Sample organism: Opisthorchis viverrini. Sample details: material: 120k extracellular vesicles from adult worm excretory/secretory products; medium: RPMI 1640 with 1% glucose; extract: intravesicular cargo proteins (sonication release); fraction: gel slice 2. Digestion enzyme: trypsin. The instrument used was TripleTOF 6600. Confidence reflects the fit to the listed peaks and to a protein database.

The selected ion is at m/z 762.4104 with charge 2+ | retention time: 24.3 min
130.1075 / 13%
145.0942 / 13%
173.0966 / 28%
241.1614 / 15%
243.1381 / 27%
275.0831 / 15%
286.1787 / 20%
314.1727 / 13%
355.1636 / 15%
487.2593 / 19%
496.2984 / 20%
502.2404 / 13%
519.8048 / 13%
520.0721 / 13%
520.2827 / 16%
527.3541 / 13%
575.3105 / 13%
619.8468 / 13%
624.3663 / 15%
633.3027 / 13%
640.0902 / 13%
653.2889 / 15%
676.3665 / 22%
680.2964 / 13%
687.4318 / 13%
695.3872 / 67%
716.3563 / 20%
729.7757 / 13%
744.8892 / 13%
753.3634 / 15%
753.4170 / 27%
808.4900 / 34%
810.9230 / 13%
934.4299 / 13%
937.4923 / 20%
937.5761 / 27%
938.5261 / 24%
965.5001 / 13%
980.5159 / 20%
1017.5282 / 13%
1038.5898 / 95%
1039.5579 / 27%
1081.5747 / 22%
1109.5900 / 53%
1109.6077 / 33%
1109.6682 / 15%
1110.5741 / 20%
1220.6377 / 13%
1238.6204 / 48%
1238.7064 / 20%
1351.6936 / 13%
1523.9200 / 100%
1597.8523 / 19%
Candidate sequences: {"TAIEATELAQHALR": 0.99}
Molecular formula: C65H110N20O22 | Error: -2.7 ppm | Explained intensity: 46%
Annotated peaks: 145.0942 is a2+, 173.0966 is b2+, 243.1381 is int(IE), 286.1787 is b3+, 314.1727 is int(AIE), 496.2984 is y4+, 519.8048 is y9++, 619.8468 is y11++, 624.3663 is y5+, 676.3665 is y12++, 695.3872 is y6+, 716.3563 is b7+, 753.4170 is p-H2O++, 808.4900 is y7+, 937.4923 is y8+, 1038.5898 is y9+, 1109.6077 is y10+, 1220.6377 is y11-H2O+, 1238.6204 is y11+, 1351.6936 is y12+